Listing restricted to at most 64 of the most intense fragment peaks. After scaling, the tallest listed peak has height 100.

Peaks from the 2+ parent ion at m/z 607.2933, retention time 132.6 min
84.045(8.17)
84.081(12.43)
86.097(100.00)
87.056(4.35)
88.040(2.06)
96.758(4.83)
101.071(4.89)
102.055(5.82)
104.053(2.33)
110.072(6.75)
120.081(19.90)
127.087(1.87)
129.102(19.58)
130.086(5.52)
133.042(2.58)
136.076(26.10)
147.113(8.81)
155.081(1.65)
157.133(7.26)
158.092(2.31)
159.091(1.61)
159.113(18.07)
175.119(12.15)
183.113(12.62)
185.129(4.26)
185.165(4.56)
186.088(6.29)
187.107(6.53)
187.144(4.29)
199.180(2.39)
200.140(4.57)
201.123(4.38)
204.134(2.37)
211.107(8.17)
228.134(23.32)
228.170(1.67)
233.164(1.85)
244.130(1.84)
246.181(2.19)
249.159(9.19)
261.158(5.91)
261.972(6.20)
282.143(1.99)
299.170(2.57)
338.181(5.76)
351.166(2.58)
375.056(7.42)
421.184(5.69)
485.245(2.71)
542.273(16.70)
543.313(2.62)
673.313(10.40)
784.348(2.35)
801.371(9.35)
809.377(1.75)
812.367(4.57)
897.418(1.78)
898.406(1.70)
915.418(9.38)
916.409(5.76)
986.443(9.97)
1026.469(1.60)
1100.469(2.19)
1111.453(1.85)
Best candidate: LNANQMGFYR
Est. probability: 99%
Runners-up: -
Cleavages seen: 8 of 9
Protein match: Aminopeptidase (TRIADDRAFT_63982, B3S0G5)
Protein positions: 644-653
Neutral mass: 1212.572 Da
Annotated peaks: y1 = 175.119, y2 = 338.181, y3 = 485.245, y4 = 542.273, y5 = 673.313, y6 = 801.371, y7 = 915.418, y8 = 986.443, b2 = 228.134, b3 = 299.170, y1-NH3 = 158.092, y6-NH3 = 784.348, b2-NH3 = 211.107, b3-NH3 = 282.143, a2 = 200.140, int. NA = 186.088, imm. Q-NH3 = 84.045, imm. L/I = 86.097, imm. N = 87.056, imm. Q = 101.071, imm. M = 104.053, imm. F = 120.081, imm. Y = 136.076

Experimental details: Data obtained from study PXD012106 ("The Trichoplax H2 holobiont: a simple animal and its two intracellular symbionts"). Organism: Trichoplax sp. H2. Recorded for this sample: material: whole animals. enzyme=trypsin. Which instrument and fragmentation? Q Exactive and HCD.